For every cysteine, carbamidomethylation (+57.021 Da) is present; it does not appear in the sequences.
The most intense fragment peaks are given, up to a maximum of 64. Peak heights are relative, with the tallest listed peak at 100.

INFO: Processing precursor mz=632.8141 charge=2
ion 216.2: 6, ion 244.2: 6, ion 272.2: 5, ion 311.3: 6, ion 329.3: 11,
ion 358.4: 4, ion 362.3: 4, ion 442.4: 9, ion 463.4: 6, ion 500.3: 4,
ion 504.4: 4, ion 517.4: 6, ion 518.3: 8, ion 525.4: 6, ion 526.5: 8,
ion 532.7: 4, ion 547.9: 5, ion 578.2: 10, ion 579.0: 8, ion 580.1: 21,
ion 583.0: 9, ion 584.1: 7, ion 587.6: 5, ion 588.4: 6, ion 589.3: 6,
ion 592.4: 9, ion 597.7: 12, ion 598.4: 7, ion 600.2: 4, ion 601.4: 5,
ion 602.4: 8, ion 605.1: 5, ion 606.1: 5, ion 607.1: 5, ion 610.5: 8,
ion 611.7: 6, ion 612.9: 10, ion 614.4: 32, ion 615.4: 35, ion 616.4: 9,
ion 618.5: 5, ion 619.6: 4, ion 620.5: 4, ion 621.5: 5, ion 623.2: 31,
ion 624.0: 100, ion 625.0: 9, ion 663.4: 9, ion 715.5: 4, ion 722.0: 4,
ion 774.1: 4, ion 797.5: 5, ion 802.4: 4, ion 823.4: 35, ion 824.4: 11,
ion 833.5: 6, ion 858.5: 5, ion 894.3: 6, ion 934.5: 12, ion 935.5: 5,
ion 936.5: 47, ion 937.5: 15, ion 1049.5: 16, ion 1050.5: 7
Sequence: NTIICAETGTGK
Probability: 0.99
Modifications: only the fixed ones; Theoretical neutral mass: 1263.6129 Da; Precursor mass error: +0.6 ppm; Explained intensity: 45%; Bonds covered: 7 of 11; Neutral mass: 1263.614 Da
Ion assignments:
624.0	parent-H2O²⁺
936.5	y9
823.4	y8
1049.5	y10
937.5	y9 13C
329.3	b3
824.4	y8 13C
442.4	b4
592.4	y6
663.4	y7
602.4	b5
1050.5	y10 13C
463.4	y5
525.4	y10²⁺
311.3	b3-H2O
216.2	b2
802.4	b7
362.3	y4

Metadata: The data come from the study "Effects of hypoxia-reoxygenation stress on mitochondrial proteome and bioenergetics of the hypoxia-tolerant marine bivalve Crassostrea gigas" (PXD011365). The biological source of the sample is Magallana gigas. Sample details: material: gill mitochondria; extract: phosphoprotein-enriched mitochondrial proteins. Enzyme: trypsin. Fragment masses are of low resolution, good to about 0.5 m/z.